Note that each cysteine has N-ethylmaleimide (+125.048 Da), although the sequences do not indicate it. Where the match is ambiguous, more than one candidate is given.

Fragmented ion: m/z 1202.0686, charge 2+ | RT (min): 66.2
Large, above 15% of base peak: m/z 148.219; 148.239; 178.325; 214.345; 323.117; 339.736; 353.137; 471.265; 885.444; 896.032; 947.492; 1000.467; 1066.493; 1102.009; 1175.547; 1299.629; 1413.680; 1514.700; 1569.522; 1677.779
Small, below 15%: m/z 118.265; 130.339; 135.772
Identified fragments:
471.27: y4
885.44: y8
1000.47: y9
1299.63: y12
1413.68: y13
1514.70: y14
1677.78: y15
1066.49: y19(2+)
1102.01: y20(2+)
1175.55: b11
Hits: {"SLAPEDIYTNADLDPTTDPAQR": "90%"}
Chemical formula: C102H159N27O40 | Precursor mass error: -0.5 ppm | Share of listed intensity explained: 53% | Backbone bonds with an ion: 10 of 21 | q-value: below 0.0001 | Residues the ladder does not order: S1-L2, P4-I7, D12-L13, P15-D18, P19-R22

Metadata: Species in the dataset: Yarrowia lipolytica and Rhodotorula toruloides. Sample details: strain: IFO0880; material: cells; method: label-free data-dependent acquisition, Orbitrap Fusion Lumos. The peptides come from proteins digested with trypsin. Note that fragmentation was by HCD.